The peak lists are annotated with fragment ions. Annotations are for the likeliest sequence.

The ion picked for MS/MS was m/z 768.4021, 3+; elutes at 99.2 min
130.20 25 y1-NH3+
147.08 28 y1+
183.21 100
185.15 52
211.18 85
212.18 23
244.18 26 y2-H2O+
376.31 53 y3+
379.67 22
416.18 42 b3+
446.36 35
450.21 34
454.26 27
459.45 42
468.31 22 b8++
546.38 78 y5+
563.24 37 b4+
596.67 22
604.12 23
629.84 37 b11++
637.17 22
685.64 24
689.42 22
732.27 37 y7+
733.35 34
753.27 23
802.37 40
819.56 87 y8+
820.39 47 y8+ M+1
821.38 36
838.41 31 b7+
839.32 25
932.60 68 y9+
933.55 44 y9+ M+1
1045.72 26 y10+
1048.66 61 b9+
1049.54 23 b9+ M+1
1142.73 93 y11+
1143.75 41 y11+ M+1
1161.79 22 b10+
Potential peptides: {"YDHFSTSPIIPLISSVGINDK": "near certain"}
Mods: none; Elemental formula: C105H163N25O33; Matched intensity: 57%; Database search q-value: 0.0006

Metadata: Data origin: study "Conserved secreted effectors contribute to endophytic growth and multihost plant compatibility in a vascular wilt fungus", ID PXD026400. Species of origin: Fusarium oxysporum f. sp. lycopersici 4287. The study looks for fungal effectors (Early Root Compatibility effectors) that Fusarium oxysporum secretes during early growth on host and non-host plant roots. Secreted proteins were profiled by LC-MS/MS from apoplastic fluid of infected tomato roots or from fungal culture filtrate. Only one run, likely a culture filtrate sample, is included here. The sample: strain: 4287; extract: secreted proteins, 3 kDa cutoff concentrate, in-gel trypsin digest. Peptides were generated by digestion with trypsin. Instrument used: LTQ Orbitrap Elite. The fragment scans are low resolution (about ±0.5 m/z).